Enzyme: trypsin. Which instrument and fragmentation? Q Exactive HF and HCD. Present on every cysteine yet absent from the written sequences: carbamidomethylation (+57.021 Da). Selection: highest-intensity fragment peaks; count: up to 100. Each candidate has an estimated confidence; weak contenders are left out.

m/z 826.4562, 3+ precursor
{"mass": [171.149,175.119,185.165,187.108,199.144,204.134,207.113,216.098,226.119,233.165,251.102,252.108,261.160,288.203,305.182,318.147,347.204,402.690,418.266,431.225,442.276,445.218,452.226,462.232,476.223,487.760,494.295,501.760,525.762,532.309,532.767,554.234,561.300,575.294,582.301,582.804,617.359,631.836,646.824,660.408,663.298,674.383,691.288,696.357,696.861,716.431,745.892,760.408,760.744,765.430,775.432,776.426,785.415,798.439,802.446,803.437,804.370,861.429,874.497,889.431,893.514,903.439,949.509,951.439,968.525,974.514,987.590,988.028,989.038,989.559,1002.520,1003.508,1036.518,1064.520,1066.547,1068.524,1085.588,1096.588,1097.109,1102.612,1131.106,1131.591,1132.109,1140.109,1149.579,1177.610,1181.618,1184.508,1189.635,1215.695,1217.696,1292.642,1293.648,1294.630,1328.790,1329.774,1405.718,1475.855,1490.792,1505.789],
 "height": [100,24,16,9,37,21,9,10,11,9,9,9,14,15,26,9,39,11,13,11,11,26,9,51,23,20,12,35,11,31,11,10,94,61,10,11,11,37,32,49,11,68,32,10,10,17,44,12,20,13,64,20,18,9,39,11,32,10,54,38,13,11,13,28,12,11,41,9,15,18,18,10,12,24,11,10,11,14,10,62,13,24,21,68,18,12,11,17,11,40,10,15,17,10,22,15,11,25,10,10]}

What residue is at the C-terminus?
Lysine, symbol K.

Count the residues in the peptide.
Peptide length = 23 residues.

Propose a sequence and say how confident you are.
VVSGGTHNHLFLLDLVDKNLTGK
Estimated confidence: confident

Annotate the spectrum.
171.15 a_2, 187.11 y_2-NH3, 199.14 b_2, 204.13 y_2, 216.10 int GGT, 233.17 int LF-CO, 252.11 int HN, 261.16 int LF, 305.18 y_3, 418.27 y_4, 445.22 b_9^2+, 494.30 y_9^2+, 501.76 b_10^2+, 532.31 y_5, 575.29 b_11^2+, 631.84 b_12^2+, 660.41 y_6, 745.89 b_14^2+, 760.41 y_21^3+, 760.74 y_21^3+ isotope, 775.43 y_7, 861.43 a_9, 874.50 y_8, 889.43 b_9, 974.51 a_10, 987.59 y_9, 989.04 y_17^2+, 1002.52 b_10, 1085.59 y_10-NH3, 1096.59 y_20^2+, 1102.61 y_10, 1131.11 y_21-H2O^2+, 1140.11 y_21^2+, 1149.58 b_11, 1189.64 y_22^2+, 1215.70 y_11, 1328.79 y_12, 1475.86 y_13, 1490.79 b_14